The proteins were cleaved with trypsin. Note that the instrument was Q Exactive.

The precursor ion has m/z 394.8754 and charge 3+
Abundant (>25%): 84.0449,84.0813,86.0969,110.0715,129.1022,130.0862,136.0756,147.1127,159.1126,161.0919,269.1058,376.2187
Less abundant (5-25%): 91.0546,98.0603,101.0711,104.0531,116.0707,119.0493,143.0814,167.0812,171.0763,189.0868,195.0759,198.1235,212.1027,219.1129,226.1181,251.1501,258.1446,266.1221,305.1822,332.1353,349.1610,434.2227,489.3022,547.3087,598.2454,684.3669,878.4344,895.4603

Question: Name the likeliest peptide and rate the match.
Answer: TSVPNHLSAEK (prob. 0.99)

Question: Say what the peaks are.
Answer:
immonium E-H2O 84.04
immonium K-NH3 84.08
immonium L/I 86.10
immonium H 110.07
y1-H2O 129.10
y1-NH3 130.09
y1 147.11
a2 161.09
b2-H2O 171.08
b2 189.09
y2-H2O 258.14
int(PNH) 349.16
y4 434.22
y5 547.31
y6 684.37
y8-NH3 878.43
y8 895.46

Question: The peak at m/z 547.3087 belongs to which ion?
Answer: The ion observed at m/z 547.3087 is y5. It represents the last 5 residues (LSAEK), charge 1+.

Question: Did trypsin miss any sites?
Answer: No, none.

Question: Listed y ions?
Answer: y1, y4, y5, y6 and y8.

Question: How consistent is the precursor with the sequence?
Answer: The m/z should be 394.8753 in theory, so the error is +0.3 ppm.